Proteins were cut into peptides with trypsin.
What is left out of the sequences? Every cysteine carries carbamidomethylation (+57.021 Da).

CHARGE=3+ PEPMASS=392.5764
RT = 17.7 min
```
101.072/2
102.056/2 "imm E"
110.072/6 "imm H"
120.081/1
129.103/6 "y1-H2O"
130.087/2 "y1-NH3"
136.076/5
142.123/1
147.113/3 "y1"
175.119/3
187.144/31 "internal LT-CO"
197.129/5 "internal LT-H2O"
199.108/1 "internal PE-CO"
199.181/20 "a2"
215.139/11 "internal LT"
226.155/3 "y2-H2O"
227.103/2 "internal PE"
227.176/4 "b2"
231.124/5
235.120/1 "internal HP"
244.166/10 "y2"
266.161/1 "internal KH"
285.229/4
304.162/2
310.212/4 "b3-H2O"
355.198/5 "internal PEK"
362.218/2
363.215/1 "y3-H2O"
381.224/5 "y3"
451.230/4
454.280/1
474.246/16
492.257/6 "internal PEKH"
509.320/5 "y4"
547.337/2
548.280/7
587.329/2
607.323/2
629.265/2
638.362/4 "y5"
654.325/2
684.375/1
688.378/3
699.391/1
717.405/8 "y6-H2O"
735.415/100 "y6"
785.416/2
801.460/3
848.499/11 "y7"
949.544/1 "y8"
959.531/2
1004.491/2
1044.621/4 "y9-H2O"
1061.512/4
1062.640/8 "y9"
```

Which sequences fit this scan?
1. LLTLPEKHPK 99%
Further peaks fit a co-eluting peptide: DGGRENPFER [z=3] - y1 175.119, y2 304.162, y3 451.230, y4 548.280, b6 629.265, y8 1004.491, y9 1061.512